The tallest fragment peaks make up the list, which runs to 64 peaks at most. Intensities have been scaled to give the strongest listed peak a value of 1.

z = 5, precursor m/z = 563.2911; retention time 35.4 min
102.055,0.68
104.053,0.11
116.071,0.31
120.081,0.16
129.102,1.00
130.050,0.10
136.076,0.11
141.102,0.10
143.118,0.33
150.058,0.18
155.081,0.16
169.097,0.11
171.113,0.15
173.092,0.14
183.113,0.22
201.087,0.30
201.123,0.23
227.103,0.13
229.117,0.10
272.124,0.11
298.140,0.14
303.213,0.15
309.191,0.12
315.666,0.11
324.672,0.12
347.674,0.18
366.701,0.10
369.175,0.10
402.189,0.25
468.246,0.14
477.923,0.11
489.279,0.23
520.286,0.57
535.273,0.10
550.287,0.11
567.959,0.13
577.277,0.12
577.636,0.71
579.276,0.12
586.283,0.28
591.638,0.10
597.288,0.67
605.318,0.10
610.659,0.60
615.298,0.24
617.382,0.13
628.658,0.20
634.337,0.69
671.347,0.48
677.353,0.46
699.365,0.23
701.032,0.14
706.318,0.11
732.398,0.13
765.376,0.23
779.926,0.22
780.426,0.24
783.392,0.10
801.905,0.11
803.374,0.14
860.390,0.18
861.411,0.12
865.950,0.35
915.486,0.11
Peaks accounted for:
102.055	a1
129.102	y1-18
141.102	internal PA-28
143.118	internal AV-28
169.097	internal PA
171.113	internal AV
173.092	internal AE-28
201.087	internal AE
201.123	a2
227.103	internal EP
229.117	b2
272.124	internal AEA
298.140	internal EPA
303.213	y2
309.191	y5^2
347.674	b6-18^2
366.701	y6^2
369.175	internal PAEA
468.246	b4-18
489.279	y4
520.286	y12^3
577.636	y14^3
597.288	b5-18
610.659	y15^3
615.298	b5
634.337	y16^3
677.353	y17^3
701.032	y18^3
732.398	y6
765.376	b7-18
779.926	y12^2
780.426	y12^2 isotope
783.392	b7
865.950	y14^2
915.486	y15^2
First choice: EVKEEPAEAVGDWRKNIEDKADRK (confident, 99%)
Modifications: none | Monoisotopic mass: 2811.4151 Da | Error: +1.4 ppm | Share of listed intensity explained: 68% | Protein match: Troponin I (B9VJM2) | Order not fixed by the main ion series: E1-V2, K3-E5, G11-D12, W13-E18, A21-D22, R23-K24

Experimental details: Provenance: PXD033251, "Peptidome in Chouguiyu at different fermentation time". The sample comes from Siniperca chuatsi. Experimental condition: material: fermented fish (Chouguiyu); treatment: spontaneous fermentation; time: 8 days fermentation; extract: peptide extract (0.01 M HCl, ethanol deproteinised). Protease digestion: not performed. For these measurements the instrument was Q Exactive HF and fragmentation was done by HCD.